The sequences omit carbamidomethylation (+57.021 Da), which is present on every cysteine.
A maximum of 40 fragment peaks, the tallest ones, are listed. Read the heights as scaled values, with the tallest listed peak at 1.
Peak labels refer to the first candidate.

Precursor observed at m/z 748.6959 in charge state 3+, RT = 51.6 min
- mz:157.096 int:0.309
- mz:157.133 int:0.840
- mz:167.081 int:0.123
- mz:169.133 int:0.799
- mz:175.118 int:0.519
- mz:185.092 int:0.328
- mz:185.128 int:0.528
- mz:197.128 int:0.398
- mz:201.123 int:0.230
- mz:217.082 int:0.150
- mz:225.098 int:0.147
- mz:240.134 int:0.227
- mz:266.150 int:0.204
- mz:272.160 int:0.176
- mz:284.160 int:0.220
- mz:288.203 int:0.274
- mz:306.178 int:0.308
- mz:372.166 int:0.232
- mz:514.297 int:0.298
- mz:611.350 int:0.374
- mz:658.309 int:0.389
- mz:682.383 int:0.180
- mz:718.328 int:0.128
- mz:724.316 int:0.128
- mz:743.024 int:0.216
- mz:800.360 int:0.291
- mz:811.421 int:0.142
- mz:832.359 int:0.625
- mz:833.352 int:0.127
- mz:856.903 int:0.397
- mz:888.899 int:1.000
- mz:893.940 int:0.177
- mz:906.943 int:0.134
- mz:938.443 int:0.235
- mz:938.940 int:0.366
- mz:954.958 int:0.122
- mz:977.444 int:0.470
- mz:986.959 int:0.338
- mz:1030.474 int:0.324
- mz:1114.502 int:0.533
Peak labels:
175.118 y1 +R
718.328 y6
977.444 y9 +STA
1114.502 y10 +H
724.316 y13++ +M[Oxidation]SV
832.359 y15++ +SE
888.899 y16++ +L
938.443 y17++ +V
986.959 y18++ +P
658.309 y18+++
1030.474 y19++ +S
185.128 b2 +AL
272.160 b3 +S
800.360 y15-CH4SO++
856.903 y16-CH4SO++
954.958 y18-CH4SO++
157.133 a2
743.024 prec-NH3+++
157.096 internal SP-CO
167.081 internal SP-H2O
169.133 internal PV-CO
185.092 internal SP
197.128 internal PV
201.123 internal LS
217.082 internal SE
225.098 internal HS
266.150 internal SPV-H2O
284.160 internal SPV
938.940 y17++ isotope
Candidates: {"ALSPVLSEM[Oxidation]SVHSTAMSHTSR": "firm"}
PTMs: oxidation on M9 | Molecular formula: C92H154N28O33S2 | Precursor mass error: -0.7 ppm | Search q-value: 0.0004 | Observed mass: 2243.066 Da | Residues whose order the peaks leave open: A1-L2, S7-E8, M9-V11, S13-A15, M16-S20

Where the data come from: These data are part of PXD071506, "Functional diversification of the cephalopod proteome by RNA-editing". Species in the dataset: Homo sapiens and Doryteuthis pealeii. Digestion protease: trypsin. Instrument = Orbitrap Exploris 480; fragmentation = HCD.